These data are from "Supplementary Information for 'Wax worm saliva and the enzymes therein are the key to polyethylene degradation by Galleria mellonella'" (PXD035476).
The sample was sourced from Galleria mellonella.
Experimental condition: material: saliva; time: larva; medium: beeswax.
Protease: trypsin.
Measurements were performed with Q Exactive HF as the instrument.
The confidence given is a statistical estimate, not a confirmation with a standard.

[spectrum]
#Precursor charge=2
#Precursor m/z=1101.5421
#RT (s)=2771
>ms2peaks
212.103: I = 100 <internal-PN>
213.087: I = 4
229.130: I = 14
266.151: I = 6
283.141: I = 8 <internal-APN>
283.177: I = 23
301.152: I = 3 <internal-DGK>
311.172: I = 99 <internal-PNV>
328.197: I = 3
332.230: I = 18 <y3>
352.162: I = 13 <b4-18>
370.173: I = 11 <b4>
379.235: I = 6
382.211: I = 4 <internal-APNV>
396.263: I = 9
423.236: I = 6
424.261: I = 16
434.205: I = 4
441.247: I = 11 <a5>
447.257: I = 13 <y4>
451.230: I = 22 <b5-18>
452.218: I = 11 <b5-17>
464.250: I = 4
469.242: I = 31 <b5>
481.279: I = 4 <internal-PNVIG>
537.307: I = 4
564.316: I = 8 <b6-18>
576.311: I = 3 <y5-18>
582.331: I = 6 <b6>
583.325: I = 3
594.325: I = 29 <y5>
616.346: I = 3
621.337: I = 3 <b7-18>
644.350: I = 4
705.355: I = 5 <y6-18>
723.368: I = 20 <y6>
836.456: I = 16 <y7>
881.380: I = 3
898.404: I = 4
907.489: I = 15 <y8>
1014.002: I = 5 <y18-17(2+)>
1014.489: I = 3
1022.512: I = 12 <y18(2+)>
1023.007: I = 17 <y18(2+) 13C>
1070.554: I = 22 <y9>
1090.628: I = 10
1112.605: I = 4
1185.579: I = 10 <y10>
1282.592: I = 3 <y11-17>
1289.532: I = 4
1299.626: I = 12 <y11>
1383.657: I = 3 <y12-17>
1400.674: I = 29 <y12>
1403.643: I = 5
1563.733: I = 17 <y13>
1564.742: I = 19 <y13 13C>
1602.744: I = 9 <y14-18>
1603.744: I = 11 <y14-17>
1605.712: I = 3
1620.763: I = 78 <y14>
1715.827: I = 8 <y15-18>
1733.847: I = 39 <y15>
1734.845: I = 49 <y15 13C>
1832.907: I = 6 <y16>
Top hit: SAPNVIGYTNDYALEFDGKK, probability 0.99
Modified residues: none
Chemical formula: C99H148N24O33
Residues whose order the peaks leave open: S1-A2, P3-N4, G18-K20